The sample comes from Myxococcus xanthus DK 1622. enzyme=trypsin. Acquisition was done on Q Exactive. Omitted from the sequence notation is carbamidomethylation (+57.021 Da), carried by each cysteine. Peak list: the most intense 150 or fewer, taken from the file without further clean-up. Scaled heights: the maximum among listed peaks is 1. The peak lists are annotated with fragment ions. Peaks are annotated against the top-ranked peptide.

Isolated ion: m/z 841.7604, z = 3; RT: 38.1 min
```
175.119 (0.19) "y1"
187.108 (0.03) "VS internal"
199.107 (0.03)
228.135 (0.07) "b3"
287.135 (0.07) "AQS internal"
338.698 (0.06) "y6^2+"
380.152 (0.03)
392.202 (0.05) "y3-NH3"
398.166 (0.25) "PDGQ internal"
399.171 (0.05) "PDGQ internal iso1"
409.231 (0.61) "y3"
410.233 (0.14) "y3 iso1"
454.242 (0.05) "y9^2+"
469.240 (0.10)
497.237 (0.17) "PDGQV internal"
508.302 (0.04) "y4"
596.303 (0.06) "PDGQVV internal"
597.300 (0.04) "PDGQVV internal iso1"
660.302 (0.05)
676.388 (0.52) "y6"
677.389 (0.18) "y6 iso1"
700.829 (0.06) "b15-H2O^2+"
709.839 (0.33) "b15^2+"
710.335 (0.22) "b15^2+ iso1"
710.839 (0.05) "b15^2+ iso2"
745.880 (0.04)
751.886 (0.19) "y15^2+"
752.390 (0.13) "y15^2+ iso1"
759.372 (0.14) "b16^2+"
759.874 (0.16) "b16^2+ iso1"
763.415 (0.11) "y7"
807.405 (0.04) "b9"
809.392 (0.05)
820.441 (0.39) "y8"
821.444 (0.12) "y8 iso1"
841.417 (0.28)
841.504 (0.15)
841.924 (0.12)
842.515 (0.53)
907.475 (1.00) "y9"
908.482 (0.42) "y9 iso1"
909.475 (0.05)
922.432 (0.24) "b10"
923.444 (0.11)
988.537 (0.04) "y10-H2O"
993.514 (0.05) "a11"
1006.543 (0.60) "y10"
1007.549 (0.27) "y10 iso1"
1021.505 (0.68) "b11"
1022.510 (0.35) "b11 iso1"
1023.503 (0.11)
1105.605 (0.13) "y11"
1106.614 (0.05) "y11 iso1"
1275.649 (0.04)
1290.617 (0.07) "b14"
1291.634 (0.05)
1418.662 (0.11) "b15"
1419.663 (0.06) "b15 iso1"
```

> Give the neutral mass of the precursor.
Mass (neutral) 2522.259 Da, computed as (m/z − 1.00728) × 3.

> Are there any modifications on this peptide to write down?
None.

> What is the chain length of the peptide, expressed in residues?
Residue count: 26.

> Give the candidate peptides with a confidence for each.
VGAQSGVAHDVPDGQVVSGSPAVPHR
Reliability: 0.99

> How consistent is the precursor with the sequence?
The theoretical m/z is 841.7615, which gives an error of -1.3 ppm.

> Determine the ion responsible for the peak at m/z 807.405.
It is b9 at m/z 807.405: the first 9 residues (VGAQSGVAH), charge 1+.